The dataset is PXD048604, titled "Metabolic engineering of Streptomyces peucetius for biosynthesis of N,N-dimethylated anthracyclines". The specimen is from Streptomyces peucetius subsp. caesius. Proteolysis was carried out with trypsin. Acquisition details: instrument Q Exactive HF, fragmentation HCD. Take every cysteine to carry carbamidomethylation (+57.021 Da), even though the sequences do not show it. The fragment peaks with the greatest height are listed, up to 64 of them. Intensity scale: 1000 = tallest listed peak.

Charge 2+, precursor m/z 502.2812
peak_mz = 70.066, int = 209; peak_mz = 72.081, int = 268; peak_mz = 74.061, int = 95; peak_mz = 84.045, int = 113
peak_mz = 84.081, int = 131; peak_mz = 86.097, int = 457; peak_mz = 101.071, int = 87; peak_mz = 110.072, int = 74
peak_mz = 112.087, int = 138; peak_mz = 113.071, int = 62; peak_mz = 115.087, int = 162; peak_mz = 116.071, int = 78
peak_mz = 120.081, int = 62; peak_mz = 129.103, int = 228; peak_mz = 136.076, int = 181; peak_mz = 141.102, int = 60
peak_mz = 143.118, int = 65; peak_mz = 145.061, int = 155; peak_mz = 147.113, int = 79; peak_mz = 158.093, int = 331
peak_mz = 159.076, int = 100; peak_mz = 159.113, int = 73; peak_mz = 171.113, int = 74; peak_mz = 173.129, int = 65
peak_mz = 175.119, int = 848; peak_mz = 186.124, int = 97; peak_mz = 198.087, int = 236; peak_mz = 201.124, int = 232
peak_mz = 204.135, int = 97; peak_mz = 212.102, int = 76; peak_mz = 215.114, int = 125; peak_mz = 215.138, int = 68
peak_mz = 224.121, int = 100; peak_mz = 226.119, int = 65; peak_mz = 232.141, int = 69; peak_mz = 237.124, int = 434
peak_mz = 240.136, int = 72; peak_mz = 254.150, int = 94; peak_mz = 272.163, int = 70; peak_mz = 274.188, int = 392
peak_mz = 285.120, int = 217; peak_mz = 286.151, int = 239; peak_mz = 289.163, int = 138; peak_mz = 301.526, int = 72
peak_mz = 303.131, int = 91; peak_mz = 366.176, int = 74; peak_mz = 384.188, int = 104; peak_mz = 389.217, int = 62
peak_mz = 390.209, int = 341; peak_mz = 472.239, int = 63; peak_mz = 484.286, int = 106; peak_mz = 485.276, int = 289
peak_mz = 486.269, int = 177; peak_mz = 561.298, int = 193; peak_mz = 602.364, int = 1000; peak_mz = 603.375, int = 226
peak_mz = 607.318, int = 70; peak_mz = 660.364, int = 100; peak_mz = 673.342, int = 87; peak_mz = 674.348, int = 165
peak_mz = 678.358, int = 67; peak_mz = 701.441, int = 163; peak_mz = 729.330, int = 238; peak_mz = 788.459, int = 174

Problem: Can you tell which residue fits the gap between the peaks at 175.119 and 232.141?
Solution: That is a gap of 57.022, so it matches glycine (G) (residue mass 57.021).

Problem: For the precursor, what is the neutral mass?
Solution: Computed: 1002.548 Da. Method: (m/z − 1.00728) × 2.

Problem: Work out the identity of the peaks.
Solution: 175.119 y1 +R, 232.141 y2 +G, 289.163 y3 +G, 390.209 y4 +T, 602.364 y6 +VL, 788.459 y8 +SV, 145.061 b2 +GS, 303.131 b4 +AS, 158.093 y1-NH3, 215.114 y2-NH3, 486.269 y5-NH3, 198.087 b3-H2O, 285.120 b4-H2O, 384.188 b5-H2O, 159.076 internal-SA, 215.138 internal-LT, 254.150 internal-LTG-H2O, 272.163 internal-LTG, 72.081 imm. V, 74.061 imm. T, 86.097 imm. L/I, 112.087 imm. R-NH3

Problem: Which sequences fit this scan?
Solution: GSASVVLTGGR [0.99]

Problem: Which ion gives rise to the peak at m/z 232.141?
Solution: At m/z 232.141 the ion is y2, which denotes the last 2 residues (GR), charge 1+.

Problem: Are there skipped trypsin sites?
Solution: Zero.

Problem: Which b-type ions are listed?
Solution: b2 and b4.